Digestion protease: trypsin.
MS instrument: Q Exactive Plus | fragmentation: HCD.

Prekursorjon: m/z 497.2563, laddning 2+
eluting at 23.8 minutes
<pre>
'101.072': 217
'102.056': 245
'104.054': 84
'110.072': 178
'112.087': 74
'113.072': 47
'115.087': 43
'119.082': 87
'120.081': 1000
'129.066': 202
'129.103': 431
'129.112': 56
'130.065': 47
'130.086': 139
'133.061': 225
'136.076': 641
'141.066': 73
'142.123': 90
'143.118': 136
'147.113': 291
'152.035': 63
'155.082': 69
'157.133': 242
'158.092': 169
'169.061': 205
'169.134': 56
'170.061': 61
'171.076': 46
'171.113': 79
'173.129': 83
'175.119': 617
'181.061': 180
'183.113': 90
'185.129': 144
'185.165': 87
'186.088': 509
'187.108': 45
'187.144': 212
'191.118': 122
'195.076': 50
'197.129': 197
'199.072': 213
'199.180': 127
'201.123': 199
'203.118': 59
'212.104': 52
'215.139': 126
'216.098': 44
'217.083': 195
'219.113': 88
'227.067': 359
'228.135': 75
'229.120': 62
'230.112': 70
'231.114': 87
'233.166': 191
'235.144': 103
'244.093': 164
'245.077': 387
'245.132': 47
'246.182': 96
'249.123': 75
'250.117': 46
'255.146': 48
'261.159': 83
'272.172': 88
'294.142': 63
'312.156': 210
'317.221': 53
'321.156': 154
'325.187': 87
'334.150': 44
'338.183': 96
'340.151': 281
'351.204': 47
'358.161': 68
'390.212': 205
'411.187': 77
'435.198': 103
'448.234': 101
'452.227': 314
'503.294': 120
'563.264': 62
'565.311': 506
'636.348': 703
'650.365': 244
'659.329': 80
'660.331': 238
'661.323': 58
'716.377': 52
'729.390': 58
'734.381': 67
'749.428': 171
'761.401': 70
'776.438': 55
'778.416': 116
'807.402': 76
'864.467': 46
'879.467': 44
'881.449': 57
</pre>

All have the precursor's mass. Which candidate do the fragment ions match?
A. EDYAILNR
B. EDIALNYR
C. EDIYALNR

B, EDIALNYR. Matched b and y ions by option: 4 for A, 9 for B and 6 for C.

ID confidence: 99%
Peak labels: 636.348 (y5); 136.076 (immonium Y); 175.119 (y1); 565.311 (y4); 245.077 (b2); 227.067 (b2-H2O); 452.227 (y3); 340.151 (b3-H2O); 102.056 (a1); 217.083 (a2); 749.428 (y6); 158.092 (y1-NH3); 321.156 (y2-NH3); 435.198 (y3-NH3); 338.183 (y2); 411.187 (b4-H2O); 112.087 (immonium R-NH3); 358.161 (b3); 129.112 (immonium R); 864.467 (y7)